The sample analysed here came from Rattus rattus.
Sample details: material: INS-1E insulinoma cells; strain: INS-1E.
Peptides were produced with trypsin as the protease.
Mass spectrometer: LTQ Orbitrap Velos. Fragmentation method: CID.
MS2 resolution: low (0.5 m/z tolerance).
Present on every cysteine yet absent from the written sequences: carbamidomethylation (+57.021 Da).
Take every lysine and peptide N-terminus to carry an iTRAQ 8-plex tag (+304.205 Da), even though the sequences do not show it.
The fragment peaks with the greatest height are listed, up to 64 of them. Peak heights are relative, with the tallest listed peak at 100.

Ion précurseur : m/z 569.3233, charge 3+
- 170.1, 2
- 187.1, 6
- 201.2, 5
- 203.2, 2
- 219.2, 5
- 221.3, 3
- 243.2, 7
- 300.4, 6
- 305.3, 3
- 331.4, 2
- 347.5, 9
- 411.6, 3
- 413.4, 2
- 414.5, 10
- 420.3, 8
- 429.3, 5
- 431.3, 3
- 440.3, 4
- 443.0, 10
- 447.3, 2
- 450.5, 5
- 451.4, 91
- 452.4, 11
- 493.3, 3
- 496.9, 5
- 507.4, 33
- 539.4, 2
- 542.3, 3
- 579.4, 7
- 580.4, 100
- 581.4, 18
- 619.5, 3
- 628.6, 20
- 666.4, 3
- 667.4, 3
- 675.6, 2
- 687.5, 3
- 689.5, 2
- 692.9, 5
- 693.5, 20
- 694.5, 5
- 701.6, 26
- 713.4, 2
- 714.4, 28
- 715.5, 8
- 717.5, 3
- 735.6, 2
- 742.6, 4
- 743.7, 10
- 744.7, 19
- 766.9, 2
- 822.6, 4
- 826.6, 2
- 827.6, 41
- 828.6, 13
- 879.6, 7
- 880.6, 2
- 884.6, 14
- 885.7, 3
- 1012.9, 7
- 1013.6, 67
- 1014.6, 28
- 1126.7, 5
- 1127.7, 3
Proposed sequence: DFFLGELEK
Confidence: confident, 99%
Other candidates: none
Elemental formula: C66[13C]14H124N16[15N]2O22 | Theoretical neutral mass: 1704.9548 Da | Error: -3.9 ppm | Protein match: Triple functional domain protein (Trio, F1M0Z1) | Location: 2029-2037 | Stretches of unproven order: none
Peak labels:
m/z 580.4: y2
m/z 451.4: y1
m/z 1013.6: b6
m/z 827.6: b4
m/z 507.4: b6^2
m/z 1014.6: b6 M+1
m/z 714.4: b3
m/z 693.5: y3
m/z 628.6: b8^2
m/z 581.4: y2 M+1
m/z 884.6: b5
m/z 828.6: b4 M+1
m/z 452.4: y1 M+1
m/z 443.0: b5^2
m/z 414.5: b4^2
m/z 347.5: y3^2
m/z 420.3: b1
m/z 715.5: b3 M+1
m/z 879.6: y5
m/z 694.5: y3 M+1
m/z 1126.7: b7
m/z 496.9: y6^2
m/z 440.3: y5^2
m/z 822.6: y4
m/z 1127.7: b7 M+1
m/z 885.7: b5 M+1
m/z 539.4: a2
m/z 880.6: y5 M+1